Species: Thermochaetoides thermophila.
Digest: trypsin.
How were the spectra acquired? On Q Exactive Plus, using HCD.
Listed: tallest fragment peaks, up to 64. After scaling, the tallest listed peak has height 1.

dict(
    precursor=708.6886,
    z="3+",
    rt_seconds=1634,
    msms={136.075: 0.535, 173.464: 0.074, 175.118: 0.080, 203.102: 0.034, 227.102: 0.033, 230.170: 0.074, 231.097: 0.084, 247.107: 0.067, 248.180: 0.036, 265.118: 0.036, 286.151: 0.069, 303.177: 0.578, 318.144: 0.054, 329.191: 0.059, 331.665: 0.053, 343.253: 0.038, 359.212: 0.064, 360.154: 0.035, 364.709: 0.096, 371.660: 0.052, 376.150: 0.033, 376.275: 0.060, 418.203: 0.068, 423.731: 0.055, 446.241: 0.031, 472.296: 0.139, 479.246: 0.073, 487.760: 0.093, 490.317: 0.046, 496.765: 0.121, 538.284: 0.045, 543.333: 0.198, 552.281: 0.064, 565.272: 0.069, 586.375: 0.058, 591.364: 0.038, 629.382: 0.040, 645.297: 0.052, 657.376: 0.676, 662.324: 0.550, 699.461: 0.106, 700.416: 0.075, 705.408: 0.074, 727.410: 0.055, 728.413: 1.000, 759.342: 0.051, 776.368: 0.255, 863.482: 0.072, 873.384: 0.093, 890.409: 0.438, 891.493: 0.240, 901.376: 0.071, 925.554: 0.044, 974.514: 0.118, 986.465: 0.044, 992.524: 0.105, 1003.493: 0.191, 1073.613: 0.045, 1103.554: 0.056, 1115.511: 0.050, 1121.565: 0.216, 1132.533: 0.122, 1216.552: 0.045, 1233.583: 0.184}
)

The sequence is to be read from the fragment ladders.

The uncharged mass of the precursor at m/z 708.6886 (3+) is 2123.044 Da.

y ions in order from the C-terminus, measured from water plus a proton (19.018):
y1 175.118: +156.100 = R
y2 303.177: +128.059 = Q
y3 418.203: +115.026 = D
y4 565.272: +147.069 = F
y5 662.324: +97.052 = P
y6 776.368: +114.044 = N
y7 890.409: +114.041 = N
y8 1003.493: +113.084 = L/I
y9 1132.533: +129.040 = E
y10 1233.583: +101.050 = T
Last y ion to whole peptide (MH+): 890.47 = a gap of unknown composition

Beginning at a proton (1.007), read the b ions from the N-terminus:
b1 359.212: +358.205 = E with the terminal +229.16
b2 472.296: +113.084 = L/I
b3 543.333: +71.037 = A
b4 657.376: +114.043 = N
b5 728.413: +71.037 = A
b7 992.524: +264.111 = tentatively T + Y, order unknown
b8 1121.565: +129.041 = E

From b 728.413, y 1233.583 and the neutral mass: 163.06 = Y

Assigned peptide [+229.1629]-EIANAYTELNNPFDQR, theoretical mass 2123.049 Da. The mass differences alone cannot distinguish L from I.

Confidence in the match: confident
Ion assignments:
175.12 y1
303.18 y2
418.20 y3
565.27 y4
662.32 y5
331.67 y5^2
776.37 y6
890.41 y7
1003.49 y8
1132.53 y9
1233.58 y10
359.21 b1
472.30 b2
543.33 b3
657.38 b4
728.41 b5
992.52 b7
1121.57 b8
286.15 y2-17
645.30 y5-17
759.34 y6-17
873.38 y7-17
986.47 y8-17
1115.51 y9-17
1216.55 y10-17
974.51 b7-18
1103.55 b8-18
629.38 a4
700.42 a5
203.10 TE-28 internal
231.10 TE internal
247.11 YT-18 internal
265.12 YT internal
360.15 PFD internal
136.08 imm(Y)
230.17 whole tag